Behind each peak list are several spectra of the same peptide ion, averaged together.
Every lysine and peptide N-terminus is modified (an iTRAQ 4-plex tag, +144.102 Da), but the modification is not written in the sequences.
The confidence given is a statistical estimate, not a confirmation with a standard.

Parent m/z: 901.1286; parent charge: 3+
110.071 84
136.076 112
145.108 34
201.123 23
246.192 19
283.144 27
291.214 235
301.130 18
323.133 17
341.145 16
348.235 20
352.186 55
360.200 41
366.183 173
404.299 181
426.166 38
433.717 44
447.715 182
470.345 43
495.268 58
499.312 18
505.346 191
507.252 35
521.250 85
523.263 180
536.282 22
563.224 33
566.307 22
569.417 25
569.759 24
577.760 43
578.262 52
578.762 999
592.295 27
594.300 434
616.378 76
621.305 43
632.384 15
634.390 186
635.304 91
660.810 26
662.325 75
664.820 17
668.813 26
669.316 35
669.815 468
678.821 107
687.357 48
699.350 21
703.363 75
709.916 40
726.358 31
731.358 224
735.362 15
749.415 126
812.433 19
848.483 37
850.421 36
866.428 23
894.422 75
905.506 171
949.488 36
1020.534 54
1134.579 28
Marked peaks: y1 291.214, y2 404.299, y3 505.346, y4 634.390, y5 749.415, y6 848.483, y7 905.506, b2 360.200, b3 523.263, b4 594.300, b5 731.358, b5++ 366.183, b6 894.422, b6++ 447.715, b7++ 521.250, b8++ 578.762, b9++ 635.304, b10++ 678.821, b11++ 735.362, y4-H2O 616.378, b8-H2O++ 569.759, b10-H2O++ 669.815, b11-H2O++ 726.358, a3 495.268, a4 566.307, a5 703.363, a6 866.428, internal LS 201.123, internal HY 301.130, internal YFD 426.166, internal HYFD 563.224, imm(H) 110.071, imm(Y) 136.076, cleaved tag 145.108
Hits:
* SQYAHYFDLSLVNNGVDETLK: 99%
Modified residues: only the fixed ones
Elemental formula: C116[13C]6H185N29[15N]2O38
Theoretical neutral mass: 2700.3639 Da
Explained intensity: 83%
Bonds covered: 17 of 20
Stretches of unproven order: S1-Q2, V12-N14

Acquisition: Sample from Plasmodium falciparum. The spectra were recorded with HCD fragmentation.